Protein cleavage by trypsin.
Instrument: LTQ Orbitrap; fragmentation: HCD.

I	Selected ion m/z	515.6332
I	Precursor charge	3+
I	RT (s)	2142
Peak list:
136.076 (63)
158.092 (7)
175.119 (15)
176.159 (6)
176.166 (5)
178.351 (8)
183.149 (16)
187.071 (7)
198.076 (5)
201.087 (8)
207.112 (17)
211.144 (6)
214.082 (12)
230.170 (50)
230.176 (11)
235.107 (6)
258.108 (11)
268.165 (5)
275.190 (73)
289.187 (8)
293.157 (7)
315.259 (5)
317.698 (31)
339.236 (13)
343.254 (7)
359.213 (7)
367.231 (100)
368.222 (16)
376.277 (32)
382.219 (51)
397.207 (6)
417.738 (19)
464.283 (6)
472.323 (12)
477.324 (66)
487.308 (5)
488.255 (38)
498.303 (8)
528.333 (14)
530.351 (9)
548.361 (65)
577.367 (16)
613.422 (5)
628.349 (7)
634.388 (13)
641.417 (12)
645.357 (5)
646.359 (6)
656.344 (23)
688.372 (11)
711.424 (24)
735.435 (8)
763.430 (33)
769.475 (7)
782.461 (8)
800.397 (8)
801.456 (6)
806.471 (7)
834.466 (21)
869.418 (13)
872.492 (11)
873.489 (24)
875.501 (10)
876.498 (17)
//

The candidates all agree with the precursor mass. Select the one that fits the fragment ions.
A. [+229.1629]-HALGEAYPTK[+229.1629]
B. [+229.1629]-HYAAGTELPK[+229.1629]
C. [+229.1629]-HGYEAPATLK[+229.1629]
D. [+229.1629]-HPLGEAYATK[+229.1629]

Best fit: D
Number of matched b and y ions: 3 for A, 2 for B, 2 for C and 15 for D.

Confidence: 99%
Matched peaks: 136.076 imm Y, 183.149 internal PL-CO, 187.071 internal GE, 201.087 internal EA, 207.112 internal AY-CO, 211.144 internal PL, 230.170 cleaved tag, 235.107 internal AY, 258.108 internal GEA, 268.165 internal PLG, 289.187 b3++, 317.698 b4++, 339.236 a1, 367.231 b1, 376.277 y1, 382.219 b5++, 397.207 internal PLGE, 417.738 b6++, 464.283 b2, 477.324 y2, 530.351 y3-H2O, 548.361 y3, 577.367 b3, 634.388 b4, 711.424 y4, 735.435 a5, 763.430 b5, 782.461 y5, 806.471 a6, 834.466 b6